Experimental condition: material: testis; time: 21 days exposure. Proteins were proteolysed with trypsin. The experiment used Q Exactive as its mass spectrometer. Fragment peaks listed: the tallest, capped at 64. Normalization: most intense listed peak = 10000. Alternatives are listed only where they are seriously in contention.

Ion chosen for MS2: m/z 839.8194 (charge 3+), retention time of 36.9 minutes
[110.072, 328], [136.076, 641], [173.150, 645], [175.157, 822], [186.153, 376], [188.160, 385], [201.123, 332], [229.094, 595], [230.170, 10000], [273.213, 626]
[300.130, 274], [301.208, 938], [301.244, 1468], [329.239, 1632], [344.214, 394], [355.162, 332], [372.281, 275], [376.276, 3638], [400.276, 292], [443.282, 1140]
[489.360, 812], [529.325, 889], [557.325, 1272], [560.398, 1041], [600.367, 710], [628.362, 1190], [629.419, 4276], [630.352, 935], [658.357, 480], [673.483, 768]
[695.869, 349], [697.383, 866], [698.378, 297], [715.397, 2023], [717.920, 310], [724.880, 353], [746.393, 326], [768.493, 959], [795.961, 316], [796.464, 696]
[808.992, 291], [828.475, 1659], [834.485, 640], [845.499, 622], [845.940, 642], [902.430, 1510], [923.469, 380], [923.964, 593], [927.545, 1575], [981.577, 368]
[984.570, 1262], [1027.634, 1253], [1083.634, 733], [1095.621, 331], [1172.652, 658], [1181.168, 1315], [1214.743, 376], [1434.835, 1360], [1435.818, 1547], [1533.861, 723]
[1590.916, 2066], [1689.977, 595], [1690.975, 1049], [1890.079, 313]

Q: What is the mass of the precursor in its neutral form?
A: 2516.436 Da, where the mass equals 3 times (m/z − 1.00728).

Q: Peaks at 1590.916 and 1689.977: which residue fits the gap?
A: A difference of 99.061 is observed; it matches valine (V), residue mass 99.068.

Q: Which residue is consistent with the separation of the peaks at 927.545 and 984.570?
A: Taking the difference yields 57.025, in agreement with glycine (G), residue mass 57.021.

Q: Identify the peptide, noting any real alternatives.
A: {"(tmt)-VNNASLVGVGYTQSLRPGVK(tmt)": "high, 99%"}

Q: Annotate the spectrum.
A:
ion	m/z
Y immonium	136.076
int. SL	201.123
int. NN	229.094
intact tag	230.170
int. NNA	300.130
a1	301.244
b1	329.239
y1	376.276
b2	443.282
a3	529.325
b3	557.325
a4	600.367
b4	628.362
y4	629.419
b5-18	697.383
b5	715.397
y11(2+)	717.920
y5-17	768.493
y13(2+)	795.961
b6	828.475
y14(2+)	845.499
b7	927.545
b8	984.570
b9	1083.634
y9	1214.743
y11	1434.835
y13	1590.916
y14	1689.977
y14 isotope	1690.975

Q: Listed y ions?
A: y1, y4, y9, y11, y13 and y14.

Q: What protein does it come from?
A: Non-selective voltage-gated ion channel VDAC3 (vdac3, B0R197), residues 272 to 291.

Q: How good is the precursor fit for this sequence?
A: Compared with the calculated m/z (839.8233), the error amounts to -4.6 ppm.